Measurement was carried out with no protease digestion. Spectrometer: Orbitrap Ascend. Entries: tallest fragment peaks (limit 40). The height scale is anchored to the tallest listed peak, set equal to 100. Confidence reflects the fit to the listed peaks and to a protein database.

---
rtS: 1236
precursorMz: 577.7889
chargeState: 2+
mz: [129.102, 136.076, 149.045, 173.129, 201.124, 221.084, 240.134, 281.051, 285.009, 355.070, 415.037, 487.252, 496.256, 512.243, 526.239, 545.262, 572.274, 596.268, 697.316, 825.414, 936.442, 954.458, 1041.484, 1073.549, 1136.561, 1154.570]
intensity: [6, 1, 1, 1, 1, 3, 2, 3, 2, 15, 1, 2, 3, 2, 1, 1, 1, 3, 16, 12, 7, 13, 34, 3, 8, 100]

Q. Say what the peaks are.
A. 596.268: y4, 697.316: y5 +T, 825.414: y6 +K, 954.458: y7 +E, 1041.484: y8 +S, 201.124: b2 +IS, 487.252: b8^2+, 936.442: y7-18, 512.243: y8-18^2+, 173.129: a2, 1154.570: precursor, 136.076: Imm-Y

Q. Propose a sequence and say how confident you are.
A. ISEKTEREY
Confidence: 99%

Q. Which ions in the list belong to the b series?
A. b2 and b8.

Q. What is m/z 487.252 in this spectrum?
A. That's b8^2+ at m/z 487.252, in other words the first 8 residues (ISEKTERE), charge 2+.

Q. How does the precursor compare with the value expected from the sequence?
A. The calculated m/z comes out at 577.7880, for an error of +1.5 ppm.